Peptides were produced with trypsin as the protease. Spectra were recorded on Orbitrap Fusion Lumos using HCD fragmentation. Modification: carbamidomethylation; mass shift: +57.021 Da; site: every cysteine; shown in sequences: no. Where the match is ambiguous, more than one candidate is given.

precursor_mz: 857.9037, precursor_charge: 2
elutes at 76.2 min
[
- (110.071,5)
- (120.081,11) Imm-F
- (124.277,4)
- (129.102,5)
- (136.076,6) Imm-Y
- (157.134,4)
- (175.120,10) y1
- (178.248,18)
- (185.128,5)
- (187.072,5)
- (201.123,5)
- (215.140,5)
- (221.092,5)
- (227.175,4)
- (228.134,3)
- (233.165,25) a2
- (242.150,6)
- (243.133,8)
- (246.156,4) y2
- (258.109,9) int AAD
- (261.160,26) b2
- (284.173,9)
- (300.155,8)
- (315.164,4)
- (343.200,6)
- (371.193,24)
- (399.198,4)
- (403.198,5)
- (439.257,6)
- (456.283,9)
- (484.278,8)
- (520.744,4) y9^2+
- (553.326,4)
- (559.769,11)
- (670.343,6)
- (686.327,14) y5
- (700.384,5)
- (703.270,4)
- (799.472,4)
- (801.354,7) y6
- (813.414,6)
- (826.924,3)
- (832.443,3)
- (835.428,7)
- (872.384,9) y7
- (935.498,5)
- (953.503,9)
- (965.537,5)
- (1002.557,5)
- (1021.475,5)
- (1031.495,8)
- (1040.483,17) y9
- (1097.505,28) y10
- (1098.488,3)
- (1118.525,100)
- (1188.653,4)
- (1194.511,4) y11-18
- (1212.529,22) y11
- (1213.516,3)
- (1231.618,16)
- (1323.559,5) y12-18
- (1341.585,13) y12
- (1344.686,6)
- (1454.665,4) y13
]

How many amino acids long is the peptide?
The peptide is 15 residues long.

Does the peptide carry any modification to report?
Yes. The peptide carries the following: deamidation on N5.

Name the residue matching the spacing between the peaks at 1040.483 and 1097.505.
The step is 57.022; glycine (G) has residue mass 57.021 and matches it.

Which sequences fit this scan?
IFLEN(deam)GPAADNYYAR
ID confidence: very strong
Also possible: nothing close

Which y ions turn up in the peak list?
y1, y2, y5, y6, y7, y9, y10, y11, y12 and y13.

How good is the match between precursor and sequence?
Compared with the calculated m/z (857.9072), the error amounts to -4.1 ppm.

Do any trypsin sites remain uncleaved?
Zero missed sites.

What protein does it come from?
4Fe-4S ferredoxin, iron-sulfur binding protein (Moth_1170, Q2RJA5), residues 112 to 126 (not unique: other genes encoding it, 1).